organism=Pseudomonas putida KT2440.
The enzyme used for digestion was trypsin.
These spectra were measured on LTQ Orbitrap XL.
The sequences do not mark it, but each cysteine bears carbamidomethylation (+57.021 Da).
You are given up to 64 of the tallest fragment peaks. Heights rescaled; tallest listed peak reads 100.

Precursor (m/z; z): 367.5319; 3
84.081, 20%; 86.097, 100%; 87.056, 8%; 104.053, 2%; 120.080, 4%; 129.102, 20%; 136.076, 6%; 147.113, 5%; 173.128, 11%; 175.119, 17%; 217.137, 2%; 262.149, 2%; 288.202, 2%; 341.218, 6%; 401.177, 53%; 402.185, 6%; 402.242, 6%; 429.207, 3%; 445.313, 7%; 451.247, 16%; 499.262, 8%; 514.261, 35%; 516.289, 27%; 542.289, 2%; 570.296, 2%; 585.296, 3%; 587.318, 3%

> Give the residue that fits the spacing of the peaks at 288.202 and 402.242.
The gap amounts to 114.040; the matching residue is asparagine (N) at residue mass 114.043.

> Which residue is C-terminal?
Arginine, i.e. R.

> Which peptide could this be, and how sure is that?
REDLANNLR (0.99)

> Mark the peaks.
175.119,y1
288.202,y2
402.242,y3
516.289,y4
587.318,y5
401.177,b3
514.261,b4
585.296,b5
499.262,y4-NH3
570.296,y5-NH3
86.097,immonium L/I
87.056,immonium N

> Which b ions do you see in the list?
b3, b4 and b5.